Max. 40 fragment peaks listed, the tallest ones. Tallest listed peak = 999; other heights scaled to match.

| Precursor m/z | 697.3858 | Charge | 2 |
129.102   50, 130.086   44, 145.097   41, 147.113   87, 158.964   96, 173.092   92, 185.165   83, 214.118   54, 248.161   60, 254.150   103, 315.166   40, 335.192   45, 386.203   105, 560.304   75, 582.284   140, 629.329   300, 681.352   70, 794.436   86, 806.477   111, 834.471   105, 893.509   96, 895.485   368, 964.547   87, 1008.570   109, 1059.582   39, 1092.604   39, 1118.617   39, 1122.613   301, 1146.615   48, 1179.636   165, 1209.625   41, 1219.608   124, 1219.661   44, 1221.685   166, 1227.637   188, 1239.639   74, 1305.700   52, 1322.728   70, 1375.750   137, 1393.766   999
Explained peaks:
- y1-H2O+, 129.102
- y1-NH3+, 130.086
- y1+, 147.113
- b10+, 1118.617
- parent+, 1393.766
Candidate: KISLTYNVQAEK
Confidence: 0.30
Alternative assignments: VLEIVNAQVASKT + a sodium ion in place of a proton (+21.982 Da) (site open) (confidence 0.05)
Observed mass: 1392.757 Da

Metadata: Source organism: Nitrososphaera viennensis EN76. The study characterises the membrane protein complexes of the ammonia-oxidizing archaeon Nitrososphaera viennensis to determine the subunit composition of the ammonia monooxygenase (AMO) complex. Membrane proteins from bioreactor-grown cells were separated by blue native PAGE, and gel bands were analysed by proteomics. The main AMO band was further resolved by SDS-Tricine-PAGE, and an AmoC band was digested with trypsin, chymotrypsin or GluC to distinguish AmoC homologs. Peptides were produced with trypsin as the protease. These spectra were measured on Q Exactive HF. Fragment m/z values are singly charged equivalents where a charge could be assigned, and as recorded otherwise.